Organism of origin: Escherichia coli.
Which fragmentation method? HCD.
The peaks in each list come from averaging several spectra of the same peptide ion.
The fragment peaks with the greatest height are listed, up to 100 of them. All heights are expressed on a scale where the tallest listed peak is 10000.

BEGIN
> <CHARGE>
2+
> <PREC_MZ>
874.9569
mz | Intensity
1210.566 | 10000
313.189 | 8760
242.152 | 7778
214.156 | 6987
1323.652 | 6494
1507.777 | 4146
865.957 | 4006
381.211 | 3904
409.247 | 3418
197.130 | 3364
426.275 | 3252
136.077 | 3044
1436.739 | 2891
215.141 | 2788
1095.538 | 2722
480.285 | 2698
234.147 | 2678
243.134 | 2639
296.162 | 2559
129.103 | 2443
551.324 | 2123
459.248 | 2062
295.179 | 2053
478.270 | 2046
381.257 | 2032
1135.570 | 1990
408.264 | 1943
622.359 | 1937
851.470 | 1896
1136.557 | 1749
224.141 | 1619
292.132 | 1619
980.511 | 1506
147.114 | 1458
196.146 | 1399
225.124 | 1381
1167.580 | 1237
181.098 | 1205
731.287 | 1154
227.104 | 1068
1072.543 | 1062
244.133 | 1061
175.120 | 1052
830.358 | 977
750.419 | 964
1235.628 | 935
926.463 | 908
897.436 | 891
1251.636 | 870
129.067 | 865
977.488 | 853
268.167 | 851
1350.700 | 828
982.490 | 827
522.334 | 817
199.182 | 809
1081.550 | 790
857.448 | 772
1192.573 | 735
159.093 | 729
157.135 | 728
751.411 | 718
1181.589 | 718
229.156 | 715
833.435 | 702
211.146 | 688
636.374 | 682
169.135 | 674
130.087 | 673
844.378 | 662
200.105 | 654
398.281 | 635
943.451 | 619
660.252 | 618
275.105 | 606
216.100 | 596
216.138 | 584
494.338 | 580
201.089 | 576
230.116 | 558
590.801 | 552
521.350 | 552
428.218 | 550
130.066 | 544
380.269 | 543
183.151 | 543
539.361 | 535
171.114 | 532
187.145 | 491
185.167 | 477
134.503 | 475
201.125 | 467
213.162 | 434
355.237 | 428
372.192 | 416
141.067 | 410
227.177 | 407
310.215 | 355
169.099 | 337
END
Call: QLALIDDETQAAVFSK (very high)
Mods: none
Chemical formula: C77H125N19O27
Explained intensity: 61%
Bond coverage: 13 of 15
Order not fixed by the main ion series: Q1-L2, V13-F14
Fragment matches:
129.10	y1-H2O
130.09	y1-NH3
147.11	y1
171.11	int. AV
199.18	int. LI-CO
200.11	int. QA
214.16	a2
216.14	y2-H2O
224.14	b2-H2O
225.12	b2-NH3
227.18	int. LI
230.12	int. TQ
234.15	y2
242.15	b2
295.18	b3-H2O
296.16	b3-NH3
313.19	b3
372.19	int. TQAA
398.28	a4
408.26	b4-H2O
409.25	b4-NH3
426.28	b4
480.29	y4
521.35	b5-H2O
522.33	b5-NH3
539.36	b5
551.32	y5
622.36	y6
636.37	b6-H2O
750.42	y7
751.41	b7-H2O
851.47	y8
865.96	parent-H2O²⁺
980.51	y9
1095.54	y10
1210.57	y11
1251.64	b12-H2O
1323.65	y12
1350.70	b13-H2O
1436.74	y13
1507.78	y14